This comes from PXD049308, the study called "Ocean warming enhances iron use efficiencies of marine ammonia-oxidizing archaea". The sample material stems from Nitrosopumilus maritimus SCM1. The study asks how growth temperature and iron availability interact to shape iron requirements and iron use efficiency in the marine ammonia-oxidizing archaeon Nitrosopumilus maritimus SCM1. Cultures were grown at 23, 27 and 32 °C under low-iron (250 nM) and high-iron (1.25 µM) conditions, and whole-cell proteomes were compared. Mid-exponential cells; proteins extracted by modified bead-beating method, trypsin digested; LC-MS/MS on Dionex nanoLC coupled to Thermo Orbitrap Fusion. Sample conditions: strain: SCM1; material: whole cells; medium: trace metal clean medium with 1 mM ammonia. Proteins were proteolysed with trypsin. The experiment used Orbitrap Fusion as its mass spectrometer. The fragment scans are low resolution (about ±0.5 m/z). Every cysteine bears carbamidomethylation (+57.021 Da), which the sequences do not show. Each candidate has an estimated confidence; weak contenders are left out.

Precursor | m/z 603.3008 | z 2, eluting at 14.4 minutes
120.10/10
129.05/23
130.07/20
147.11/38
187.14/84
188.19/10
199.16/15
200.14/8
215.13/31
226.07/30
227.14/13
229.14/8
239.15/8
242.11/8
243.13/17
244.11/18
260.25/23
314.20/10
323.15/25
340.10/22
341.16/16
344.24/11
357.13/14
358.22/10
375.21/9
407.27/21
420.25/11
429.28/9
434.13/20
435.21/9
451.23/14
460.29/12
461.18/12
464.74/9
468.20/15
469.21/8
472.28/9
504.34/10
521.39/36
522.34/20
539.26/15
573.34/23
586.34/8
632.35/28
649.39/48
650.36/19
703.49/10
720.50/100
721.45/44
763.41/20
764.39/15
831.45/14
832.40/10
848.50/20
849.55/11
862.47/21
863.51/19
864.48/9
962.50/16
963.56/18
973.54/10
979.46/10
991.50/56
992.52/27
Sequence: ENNQAQNFLK
How sure: high, 99%
Chemical formula: C51H80N16O18
Monoisotopic mass: 1204.5836 Da
Precursor mass error: +2.8 ppm
Cleavages seen: 8 of 9
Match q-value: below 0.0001
Residues the ladder does not order: E1-N2
Ions assigned:
immonium F	120.10
y1	147.11
b2-H2O	226.07
b2	244.11
y2	260.25
b3-H2O	340.10
y3	407.27
b4-H2O	468.20
y4-NH3	504.34
y4	521.39
b5-H2O	539.26
y5-NH3	632.35
y5	649.39
y5 isotope	650.36
y6	720.50
y6 isotope	721.45
y7-NH3	831.45
y7	848.50
y7 isotope	849.55
y8	962.50